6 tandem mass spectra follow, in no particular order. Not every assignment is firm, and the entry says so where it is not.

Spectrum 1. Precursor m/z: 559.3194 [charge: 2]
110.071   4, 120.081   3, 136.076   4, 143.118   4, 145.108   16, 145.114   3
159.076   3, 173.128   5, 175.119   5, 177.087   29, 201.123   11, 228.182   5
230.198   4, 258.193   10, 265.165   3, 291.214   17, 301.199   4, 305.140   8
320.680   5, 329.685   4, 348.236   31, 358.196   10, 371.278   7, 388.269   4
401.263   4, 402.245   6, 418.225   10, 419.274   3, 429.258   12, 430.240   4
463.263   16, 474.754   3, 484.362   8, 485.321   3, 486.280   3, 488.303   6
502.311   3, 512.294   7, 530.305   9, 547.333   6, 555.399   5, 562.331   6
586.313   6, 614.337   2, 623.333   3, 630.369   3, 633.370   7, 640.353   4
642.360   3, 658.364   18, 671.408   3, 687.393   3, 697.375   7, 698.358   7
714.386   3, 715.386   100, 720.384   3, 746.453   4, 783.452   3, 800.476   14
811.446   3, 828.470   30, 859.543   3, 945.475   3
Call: [+144.1021]-LGNTQGIISA
Reliability: confident
Molecular formula: C45[13C]3H84N13[15N]O16
Precursor mass error: -1.6 ppm
Bond coverage: 7 of 9
Peptide ends: one end was not made by the enzyme
Stretches of unproven order: G2-N3, S9-A10
Marked peaks: 715.386 = b6 | 828.470 = b7 | 177.087 = y2 | 658.364 = b5 | 145.108 = whole tag | 800.476 = a7 | 429.258 = b3 | 201.123 = internal-IS | 258.193 = b1 | 530.305 = b4 | 698.358 = b6-NH3 | 512.294 = b4-H2O | 697.375 = b6-H2O | 173.128 = internal-IS-CO | 230.198 = a1 | 401.263 = a3 | 640.353 = b5-H2O | 502.311 = a4 | 630.369 = a5 | 687.393 = a6 | 159.076 = y2-H2O | 811.446 = b7-NH3

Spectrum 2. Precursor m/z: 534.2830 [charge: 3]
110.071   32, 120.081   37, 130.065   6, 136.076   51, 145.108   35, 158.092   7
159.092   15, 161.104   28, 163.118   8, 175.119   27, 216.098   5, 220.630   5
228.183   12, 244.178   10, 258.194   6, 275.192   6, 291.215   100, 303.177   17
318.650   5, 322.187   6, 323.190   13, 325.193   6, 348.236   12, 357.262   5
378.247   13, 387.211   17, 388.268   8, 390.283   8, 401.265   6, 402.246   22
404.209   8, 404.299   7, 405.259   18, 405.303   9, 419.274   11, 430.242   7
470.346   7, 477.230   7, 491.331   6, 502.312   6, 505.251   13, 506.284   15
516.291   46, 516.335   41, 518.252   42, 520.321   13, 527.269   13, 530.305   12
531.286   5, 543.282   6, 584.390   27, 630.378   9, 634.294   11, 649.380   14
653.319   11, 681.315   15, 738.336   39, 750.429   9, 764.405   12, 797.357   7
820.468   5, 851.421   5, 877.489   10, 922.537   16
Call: [+144.1021]-VC[+57.0215]NYGLTFT[-18.0106]QK[+144.1021]
Reliability: tentative
Also possible: [+144.1021]-VC[+57.0215]NYGLT[-18.0106]FTQK[+144.1021], doubtful
These differ only in where the modification sits.
Marked peaks under the best match: 291.215 = y1 | 136.076 = imm(Y) | 518.252 = b3 | 738.336 = b5 | 120.081 = imm(F) | 145.108 = whole tag | 402.246 = y2-NH3 | 681.315 = b4 | 649.380 = y4 | 419.274 = y2 | 653.319 = a4 | 244.178 = b1 | 750.429 = y5 | 404.209 = b2 | 325.193 = y4²⁺ | 502.312 = y3 | 401.265 = y2-H2O | 851.421 = b6

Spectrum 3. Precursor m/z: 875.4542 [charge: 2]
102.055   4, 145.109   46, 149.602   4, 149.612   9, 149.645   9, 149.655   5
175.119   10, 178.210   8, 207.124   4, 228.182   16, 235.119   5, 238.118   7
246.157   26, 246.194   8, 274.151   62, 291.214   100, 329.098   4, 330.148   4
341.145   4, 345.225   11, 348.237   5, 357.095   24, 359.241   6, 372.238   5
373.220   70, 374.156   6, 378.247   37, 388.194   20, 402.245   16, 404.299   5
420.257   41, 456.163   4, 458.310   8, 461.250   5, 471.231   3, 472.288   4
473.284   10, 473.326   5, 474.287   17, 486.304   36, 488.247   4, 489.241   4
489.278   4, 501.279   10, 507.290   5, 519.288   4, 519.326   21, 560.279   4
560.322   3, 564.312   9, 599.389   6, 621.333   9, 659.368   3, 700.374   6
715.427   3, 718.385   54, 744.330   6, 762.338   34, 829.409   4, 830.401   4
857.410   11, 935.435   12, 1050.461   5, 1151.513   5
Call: [+144.1021]-EVILTN[+0.9840]GC[+57.0215]PGGESK[+144.1021]
Reliability: fairly confident
Molecular formula: C68[13C]6H124N18[15N]2O26S
Precursor mass error: +4.6 ppm
Bond coverage: 12 of 13
Stretches of unproven order: G7-C8
Marked peaks: 291.214 = y1 | 373.220 = b2 | 274.151 = b1 | 718.385 = y6 | 145.109 = whole tag | 378.247 = y2 | 486.304 = b3 | 246.157 = a1 | 935.435 = y8 | 345.225 = a2 | 621.333 = y5 | 564.312 = y4 | 458.310 = a3 | 599.389 = b4 | 700.374 = y6-H2O | 1151.513 = y10 | 1050.461 = y9 | 507.290 = y3 | 341.145 = internal-PGGE | 489.278 = y3-H2O | 102.055 = imm(E)

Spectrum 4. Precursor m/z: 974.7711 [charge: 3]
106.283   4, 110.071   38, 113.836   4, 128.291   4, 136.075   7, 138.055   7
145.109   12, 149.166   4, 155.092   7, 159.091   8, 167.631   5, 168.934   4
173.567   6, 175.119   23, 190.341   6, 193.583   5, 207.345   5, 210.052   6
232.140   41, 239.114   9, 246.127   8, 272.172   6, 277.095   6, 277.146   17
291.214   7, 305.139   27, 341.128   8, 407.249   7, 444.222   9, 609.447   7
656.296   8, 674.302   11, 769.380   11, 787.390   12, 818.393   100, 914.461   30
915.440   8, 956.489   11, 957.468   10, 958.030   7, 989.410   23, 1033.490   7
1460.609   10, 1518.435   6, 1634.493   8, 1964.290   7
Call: [+144.1021]-C[+57.0215]PANSLYTHC[+57.0215]LPTC[+57.0215]LPSC[+57.0215]SNPDGR isolated at M+1
Reliability: fairly confident
Molecular formula: C117[13C]3H189N36[15N]O40S4
Bond coverage: 8 of 23
Stretches of unproven order: P2-S5, Y7-L11, P12-L15, P16-N20, P21-D22
Marked peaks: 232.140 = y2 | 110.071 = imm(H) | 305.139 = b1 | 175.119 = y1 | 989.410 = y9 | 277.146 = a1 | 145.109 = whole tag | 787.390 = b6 | 769.380 = b6-H2O | 674.302 = b5 | 1460.609 = y13 | 444.222 = y4 | 239.114 = internal-TH | 656.296 = b5-H2O | 136.075 = imm(Y) | 1033.490 = b8-H2O

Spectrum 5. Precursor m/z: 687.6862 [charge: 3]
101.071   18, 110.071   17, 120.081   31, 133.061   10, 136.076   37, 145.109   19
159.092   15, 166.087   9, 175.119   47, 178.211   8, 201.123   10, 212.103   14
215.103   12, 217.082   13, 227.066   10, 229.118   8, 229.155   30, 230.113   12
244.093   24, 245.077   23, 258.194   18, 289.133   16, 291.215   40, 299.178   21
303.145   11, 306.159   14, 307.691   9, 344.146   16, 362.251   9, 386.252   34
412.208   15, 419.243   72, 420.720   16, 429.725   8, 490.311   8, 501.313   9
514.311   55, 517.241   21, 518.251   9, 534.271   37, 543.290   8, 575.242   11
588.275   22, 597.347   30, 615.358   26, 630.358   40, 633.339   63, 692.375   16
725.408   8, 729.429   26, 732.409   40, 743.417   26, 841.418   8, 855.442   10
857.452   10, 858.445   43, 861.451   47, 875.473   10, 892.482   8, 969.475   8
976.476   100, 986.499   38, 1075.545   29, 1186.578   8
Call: [+144.1021]-LQQTQN[+0.9840]QVDEVVDIMR
Reliability: confident
Molecular formula: C83[13C]3H145N24[15N]O31S
Precursor mass error: +1.8 ppm
Bond coverage: 15 of 15
Stretches of unproven order: none
Marked peaks: 976.476 = y8 | 419.243 = y3 | 633.339 = y5 | 514.311 = b3 | 175.119 = y1 | 861.451 = y7 | 858.445 = b6 | 732.409 = y6 | 986.499 = b7 | 534.271 = y4 | 386.252 = b2 | 597.347 = b4-H2O | 1075.545 = y9 | 615.358 = b4 | 743.417 = b5 | 244.093 = internal-QN[+0.9840] | 245.077 = internal-DE | 517.241 = y4-NH3 | 145.109 = whole tag | 258.194 = b1 | 101.071 = imm(Q) | 344.146 = internal-VDE | 289.133 = y2-NH3 | 306.159 = y2 | 212.103 = internal-QT-H2O | 217.082 = internal-DE-CO | 230.113 = internal-QT | 215.103 = internal-VD | 201.123 = internal-EV-CO | 227.066 = internal-DE-H2O | 725.408 = b5-H2O | 1186.578 = y10-NH3 | 841.418 = b6-NH3 | 969.475 = b7-NH3 | 229.118 = internal-EV

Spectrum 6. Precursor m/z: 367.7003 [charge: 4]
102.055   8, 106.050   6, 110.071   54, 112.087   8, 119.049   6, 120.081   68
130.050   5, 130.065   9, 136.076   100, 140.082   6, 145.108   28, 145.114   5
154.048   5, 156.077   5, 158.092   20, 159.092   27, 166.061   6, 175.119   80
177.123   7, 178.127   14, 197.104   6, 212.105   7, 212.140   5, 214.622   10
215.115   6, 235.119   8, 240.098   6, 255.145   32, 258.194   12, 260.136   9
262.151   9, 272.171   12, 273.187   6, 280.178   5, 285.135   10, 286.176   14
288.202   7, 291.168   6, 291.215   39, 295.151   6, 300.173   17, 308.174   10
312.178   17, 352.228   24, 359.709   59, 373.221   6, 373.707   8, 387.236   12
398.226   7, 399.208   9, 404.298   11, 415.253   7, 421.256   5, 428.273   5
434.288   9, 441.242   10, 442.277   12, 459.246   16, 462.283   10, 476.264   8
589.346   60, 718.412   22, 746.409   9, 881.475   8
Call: [+144.1021]-NRPSFYVFHR isolated at M+1
Reliability: confident
Molecular formula: C66[13C]3H99N20[15N]O15
Bond coverage: 6 of 9
Stretches of unproven order: N1-R2, P3-S4, Y6-V7
Marked peaks: 136.076 = imm(Y) | 175.119 = y1 | 120.081 = imm(F) | 110.071 = imm(H) | 145.108 = whole tag | 718.412 = a5 | 158.092 = y1-NH3 | 300.173 = b4²⁺ | 312.178 = y2 | 459.246 = y3 | 746.409 = b5 | 373.707 = b5²⁺ | 112.087 = imm(R-NH3) | 398.226 = b2-NH3 | 415.253 = b2 | 295.151 = y2-NH3 | 291.168 = b4-H2O²⁺

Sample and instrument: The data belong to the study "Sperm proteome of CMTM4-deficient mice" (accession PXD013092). The sample originates from Mus musculus. Sample details: material: sperm; itraq mix: Cmtm4 knockout and wild type. Digestion enzyme: trypsin. MS instrument: Q Exactive.